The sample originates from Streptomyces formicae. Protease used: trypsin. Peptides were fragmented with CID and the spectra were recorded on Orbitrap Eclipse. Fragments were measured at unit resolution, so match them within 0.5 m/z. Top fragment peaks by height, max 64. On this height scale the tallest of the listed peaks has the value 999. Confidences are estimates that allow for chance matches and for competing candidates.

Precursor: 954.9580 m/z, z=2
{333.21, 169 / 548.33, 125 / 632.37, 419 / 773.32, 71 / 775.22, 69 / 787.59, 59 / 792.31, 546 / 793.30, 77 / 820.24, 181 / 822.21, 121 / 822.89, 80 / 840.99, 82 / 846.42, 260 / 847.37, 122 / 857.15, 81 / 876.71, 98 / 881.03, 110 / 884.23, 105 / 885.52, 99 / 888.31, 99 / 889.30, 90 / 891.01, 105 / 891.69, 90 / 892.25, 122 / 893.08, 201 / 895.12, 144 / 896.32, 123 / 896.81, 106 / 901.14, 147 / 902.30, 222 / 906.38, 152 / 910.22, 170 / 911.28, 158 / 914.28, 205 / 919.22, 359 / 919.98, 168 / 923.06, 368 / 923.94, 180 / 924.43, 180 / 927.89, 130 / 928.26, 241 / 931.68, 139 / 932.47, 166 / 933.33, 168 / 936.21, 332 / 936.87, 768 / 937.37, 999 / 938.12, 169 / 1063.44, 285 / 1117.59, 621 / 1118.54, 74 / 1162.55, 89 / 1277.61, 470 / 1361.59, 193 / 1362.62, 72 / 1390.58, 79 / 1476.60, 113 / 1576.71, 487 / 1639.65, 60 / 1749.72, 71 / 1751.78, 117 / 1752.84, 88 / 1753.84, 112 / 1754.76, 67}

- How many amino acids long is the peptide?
  Length: 15 residues.

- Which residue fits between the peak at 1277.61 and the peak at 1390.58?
  The interval measures 112.97 and matches leucine or isoleucine (L/I), residue mass 113.08.

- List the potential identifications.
  [TMTpro]-QDEDGVDVDLADGTR, very high, 99%

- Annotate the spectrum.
  1117.59: y11
792.31: b4
1576.71: b12
1277.61: b9
632.37: y6
1063.44: b7
846.42: y8
1361.59: y13
333.21: y3
548.33: b2
847.37: y8 13C
1476.60: y14
1162.55: b8
1390.58: b10
793.30: b4 13C
1118.54: y11 13C
775.22: b4-NH3

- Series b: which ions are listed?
  b2, b4, b7, b8, b9, b10 and b12.

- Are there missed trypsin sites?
  No missed sites.

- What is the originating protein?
  Rifampin monooxygenase (KY5_0184, A0A291Q0U3), residues 127 to 141.

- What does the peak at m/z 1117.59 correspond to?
  The peak at m/z 1117.59 belongs to y11, i.e. the last 11 residues (GVDVDLADGTR), charge 1+.